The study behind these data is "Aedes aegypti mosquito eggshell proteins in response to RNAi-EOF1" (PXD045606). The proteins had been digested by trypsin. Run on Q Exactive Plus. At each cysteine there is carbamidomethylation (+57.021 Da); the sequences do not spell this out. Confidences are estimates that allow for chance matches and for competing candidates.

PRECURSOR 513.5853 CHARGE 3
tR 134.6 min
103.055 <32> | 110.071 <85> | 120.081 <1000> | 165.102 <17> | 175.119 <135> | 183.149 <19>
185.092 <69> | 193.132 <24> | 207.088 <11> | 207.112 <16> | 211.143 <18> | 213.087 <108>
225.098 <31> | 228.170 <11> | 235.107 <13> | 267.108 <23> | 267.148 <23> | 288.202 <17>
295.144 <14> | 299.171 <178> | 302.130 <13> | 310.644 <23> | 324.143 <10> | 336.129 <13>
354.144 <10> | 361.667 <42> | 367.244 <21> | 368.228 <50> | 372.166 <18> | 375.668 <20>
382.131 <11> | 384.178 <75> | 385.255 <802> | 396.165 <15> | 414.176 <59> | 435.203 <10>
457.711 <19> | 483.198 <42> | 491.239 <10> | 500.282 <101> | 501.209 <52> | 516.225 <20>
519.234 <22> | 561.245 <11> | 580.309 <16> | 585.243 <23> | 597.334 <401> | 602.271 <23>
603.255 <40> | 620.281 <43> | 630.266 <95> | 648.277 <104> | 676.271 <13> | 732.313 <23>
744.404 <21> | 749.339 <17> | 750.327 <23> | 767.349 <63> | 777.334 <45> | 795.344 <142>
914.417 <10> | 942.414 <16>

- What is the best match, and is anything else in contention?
  FEHSFFFPDPLR (very strong, 99%)

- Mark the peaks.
  110.071 [immonium H], 120.081 [immonium F], 175.119 [y1], 183.149 [int PL-CO], 185.092 [int PD-CO], 193.132 [y3 2+], 207.088 [int HS-H2O], 207.112 [int SF-CO], 211.143 [int PL], 213.087 [int PD], 225.098 [int HS], 235.107 [int SF], 267.108 [int EH], 267.148 [int FF-CO], 288.202 [y2], 295.144 [int FF], 299.171 [y5 2+], 367.244 [y3-H2O], 368.228 [y3-NH3], 372.166 [int HSF], 385.255 [y3], 396.165 [b3-H2O], 414.176 [b3], 483.198 [b4-H2O], 500.282 [y4], 501.209 [b4], 519.234 [int HSFF], 580.309 [y5-NH3], 597.334 [y5], 620.281 [a5], 630.266 [b5-H2O], 648.277 [b5], 744.404 [y6], 767.349 [a6], 777.334 [b6-H2O], 795.344 [b6], 914.417 [a7], 942.414 [b7]

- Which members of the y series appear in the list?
  y1, y2, y3, y4, y5 and y6.